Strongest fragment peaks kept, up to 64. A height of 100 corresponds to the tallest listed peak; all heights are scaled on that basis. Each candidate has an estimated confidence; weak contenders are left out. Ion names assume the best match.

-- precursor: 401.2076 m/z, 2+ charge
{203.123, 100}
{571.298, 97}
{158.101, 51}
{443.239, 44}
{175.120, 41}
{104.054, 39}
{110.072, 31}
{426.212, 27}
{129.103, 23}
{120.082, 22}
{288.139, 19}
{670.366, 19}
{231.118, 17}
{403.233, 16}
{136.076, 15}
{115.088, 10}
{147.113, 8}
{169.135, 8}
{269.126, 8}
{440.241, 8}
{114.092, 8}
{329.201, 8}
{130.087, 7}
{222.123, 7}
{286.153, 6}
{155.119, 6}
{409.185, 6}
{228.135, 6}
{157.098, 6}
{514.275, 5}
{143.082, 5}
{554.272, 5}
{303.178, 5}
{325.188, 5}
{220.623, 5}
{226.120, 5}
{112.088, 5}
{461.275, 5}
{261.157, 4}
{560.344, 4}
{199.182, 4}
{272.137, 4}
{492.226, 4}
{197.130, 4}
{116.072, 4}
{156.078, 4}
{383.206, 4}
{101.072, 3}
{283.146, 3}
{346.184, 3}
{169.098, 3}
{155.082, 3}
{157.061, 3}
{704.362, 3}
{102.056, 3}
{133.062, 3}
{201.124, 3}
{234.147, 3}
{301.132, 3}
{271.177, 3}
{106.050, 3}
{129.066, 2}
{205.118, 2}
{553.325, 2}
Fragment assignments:
175.120  y1+ +R
346.184  y3+ +GN
443.239  y4+ +P
222.123  y4++
514.275  y5+ +A
571.298  y6+ +G
286.153  y6++
670.366  y7+ +V
231.118  b2+ +MV
288.139  b3+ +G
272.137  y2-NH3+
426.212  y4-NH3+
554.272  y6-NH3+
203.123  a2+
101.072  GA-CO internal
129.066  GA internal
129.103  VG-CO internal
155.082  PG internal
157.098  VG internal
169.098  AP internal
226.120  GAP internal
228.135  VGA internal
269.126  PGN internal
325.188  VGAP internal
104.054  immonium M
112.088  immonium R-NH3
Rank 1: MVGAPGNR
Conf.: near certain, 99%
PTMs: none
Elemental formula: C32H56N12O10S
Mass error: +5.4 ppm
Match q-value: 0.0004
Protein match: Uncharacterized protein (CAALFM_C108350CA, A0A1D8PEB8)
Residues whose order the peaks leave open: G6-N7

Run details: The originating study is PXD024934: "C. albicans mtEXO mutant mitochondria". The sample under study is from Candida albicans. Sample conditions: material: isolated mitochondria; extract: FASP trypsin digest. Protease used: trypsin. The mass spectrometer used was LTQ Orbitrap Elite, with HCD as the fragmentation method.